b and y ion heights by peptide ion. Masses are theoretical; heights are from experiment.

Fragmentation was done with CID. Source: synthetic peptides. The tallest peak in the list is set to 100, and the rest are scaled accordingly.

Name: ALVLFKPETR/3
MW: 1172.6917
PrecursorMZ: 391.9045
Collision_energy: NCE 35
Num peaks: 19
175.119 1 y1
185.128 33 b2
203.108 1 y3²⁺
251.635 3 y4²⁺
276.167 10 y2
284.197 19 b3
315.682 2 y5²⁺
336.726 4 b6²⁺
397.281 2 b4
405.209 1 y3
445.758 100 y7²⁺
449.773 1 b8²⁺
500.297 1 b9²⁺
502.262 20 y4
544.349 1 b5
551.835 2 y9²⁺
630.357 1 y5
672.444 1 b6
777.425 1 y6

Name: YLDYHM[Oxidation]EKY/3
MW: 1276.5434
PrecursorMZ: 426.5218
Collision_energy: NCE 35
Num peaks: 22
182.081 7 y1
277.155 14 b2
293.631 1 y4²⁺
310.176 1 y2
346.656 1 b5²⁺
362.160 4 y5²⁺
392.182 7 b3
420.173 1 b6²⁺
439.219 1 y3
443.692 28 y6²⁺
484.695 1 b7²⁺
501.205 100 y7²⁺
548.742 4 b8²⁺
555.245 1 b4
557.747 62 y8²⁺
586.254 3 y4
692.304 1 b5
723.313 1 y5
839.339 1 b6
886.376 1 y6
968.382 1 b7
1001.403 1 y7

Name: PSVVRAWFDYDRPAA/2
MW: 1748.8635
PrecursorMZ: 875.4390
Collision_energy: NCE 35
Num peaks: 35
258.145 1 y3
284.160 2 b3
383.229 1 b4
404.185 1 y7²⁺
414.246 24 y4
472.261 1 b8²⁺
529.273 2 y5
529.775 2 b9²⁺
539.330 6 b5
570.759 1 y9²⁺
606.278 1 y10²⁺
610.367 2 b6
611.306 1 b10²⁺
668.820 2 b11²⁺
684.328 2 y11²⁺
692.336 79 y6
733.862 2 y12²⁺
746.870 43 b12²⁺
783.397 2 y13²⁺
795.397 6 b13²⁺
796.446 5 b7
807.363 6 y7
826.913 4 y14²⁺
830.915 22 b14²⁺
943.515 5 b8
954.432 6 y8
1058.542 100 b9
1140.511 8 y9
1211.548 14 y10
1221.605 3 b10
1336.632 41 b11
1367.649 1 y11
1466.718 1 y12
1492.733 1 b12
1565.786 1 y13

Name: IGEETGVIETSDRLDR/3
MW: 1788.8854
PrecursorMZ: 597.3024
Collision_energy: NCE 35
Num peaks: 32
171.113 1 b2
175.119 1 y1
202.119 1 y3²⁺
280.169 1 y4²⁺
290.146 1 y2
300.155 3 b3
337.683 1 y5²⁺
381.199 1 y6²⁺
403.230 1 y3
429.198 3 b4
431.723 3 y7²⁺
496.244 5 y8²⁺
530.246 4 b5
552.786 19 y9²⁺
559.331 2 y4
587.267 1 b6
602.320 1 y10²⁺
630.831 32 y11²⁺
674.358 1 y5
681.355 18 y12²⁺
686.336 1 b7
694.339 1 b13²⁺
745.876 33 y13²⁺
750.881 1 b14²⁺
799.420 1 b8
810.397 45 y14²⁺
838.908 100 y15²⁺
862.438 1 y7
928.462 1 b9
991.480 1 y8
1029.510 1 b10
1231.569 1 b12

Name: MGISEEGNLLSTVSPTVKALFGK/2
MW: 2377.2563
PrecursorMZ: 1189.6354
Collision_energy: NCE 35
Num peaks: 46
351.203 4 y3
389.185 1 b4
464.287 7 y4
518.228 1 b5
535.324 13 y5
624.372 1 y12²⁺
647.271 3 b6
663.419 16 y6
704.292 2 b7
724.430 1 y14²⁺
762.487 5 y7
818.335 4 b8
863.535 3 y8
866.504 8 y17²⁺
922.477 2 b18²⁺
931.025 8 y18²⁺
931.419 21 b9
957.996 3 b19²⁺
960.588 52 y9
995.546 12 y19²⁺
1014.538 5 b20²⁺
1039.062 22 y20²⁺
1044.503 19 b10
1047.620 100 y10
1088.072 3 b21²⁺
1095.604 9 y21²⁺
1116.583 5 b22²⁺
1124.115 4 y22²⁺
1131.535 12 b11
1146.688 30 y11
1232.583 3 b12
1247.736 39 y12
1331.651 4 b13
1334.768 95 y13
1418.683 7 b14
1447.852 53 y14
1515.736 1 b15
1560.936 18 y15
1616.784 1 b16
1674.979 7 y16
1715.852 5 b17
1732.000 19 y17
1843.947 3 b18
1861.043 5 y18
1914.984 6 b19
1990.086 1 y19

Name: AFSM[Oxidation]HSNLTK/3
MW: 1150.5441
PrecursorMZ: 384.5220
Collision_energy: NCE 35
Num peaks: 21
147.113 1 y1
181.126 1 y3²⁺
219.113 10 b2
238.147 1 y4²⁺
248.160 1 y2
281.663 1 y5²⁺
295.623 1 b5²⁺
306.145 1 b3
339.139 1 b6²⁺
350.193 1 y6²⁺
361.245 3 y3
396.161 1 b7²⁺
423.711 1 y7²⁺
452.703 1 b8²⁺
453.180 1 b4
467.227 100 y8²⁺
475.287 1 y4
540.761 14 y9²⁺
562.320 1 y5
699.378 1 y6
791.314 1 b7

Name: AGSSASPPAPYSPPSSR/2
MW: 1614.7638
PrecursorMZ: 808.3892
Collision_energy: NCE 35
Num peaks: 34
262.151 1 y2
303.130 1 b4
349.183 1 y3
374.167 1 b5
446.236 2 y4
461.199 5 b6
481.241 1 y9²⁺
529.767 1 y10²⁺
543.289 27 y5
558.252 1 b7
578.293 100 y11²⁺
621.809 11 y12²⁺
630.321 10 y6
655.305 1 b8
657.328 1 y13²⁺
700.844 2 y14²⁺
726.342 22 b9
744.360 1 y15²⁺
772.871 1 y16²⁺
793.384 1 y7
823.394 1 b10
890.437 40 y8
961.474 2 y9
986.458 8 b11
1058.526 9 y10
1073.490 18 b12
1155.579 61 y11
1170.543 1 b13
1242.611 12 y12
1267.595 1 b14
1313.648 1 y13
1354.627 1 b15
1400.680 1 y14
1441.659 1 b16

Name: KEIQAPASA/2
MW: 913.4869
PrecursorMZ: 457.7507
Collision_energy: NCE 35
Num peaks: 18
177.087 19 y2
248.124 2 y3
258.145 2 b2
285.666 1 b5²⁺
334.192 2 b6²⁺
345.177 92 y4
369.711 5 b7²⁺
371.229 17 b3
413.227 89 b8²⁺
416.214 47 y5
499.287 41 b4
544.273 12 y6
570.325 100 b5
657.357 5 y7
667.377 3 b6
738.414 44 b7
786.399 1 y8
825.446 15 b8

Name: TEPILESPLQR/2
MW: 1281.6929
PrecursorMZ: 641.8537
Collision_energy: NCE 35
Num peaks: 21
231.098 2 b2
303.178 1 y2
328.150 1 b3
416.262 1 y3
421.740 1 y7²⁺
441.234 2 b4
478.282 1 y8²⁺
513.314 5 y4
526.809 100 y9²⁺
554.318 5 b5
591.330 1 y10²⁺
600.346 11 y5
683.361 7 b6
729.389 9 y6
770.393 3 b7
842.473 7 y7
867.446 1 b8
955.557 1 y8
980.530 1 b9
1052.610 7 y9
1108.589 1 b10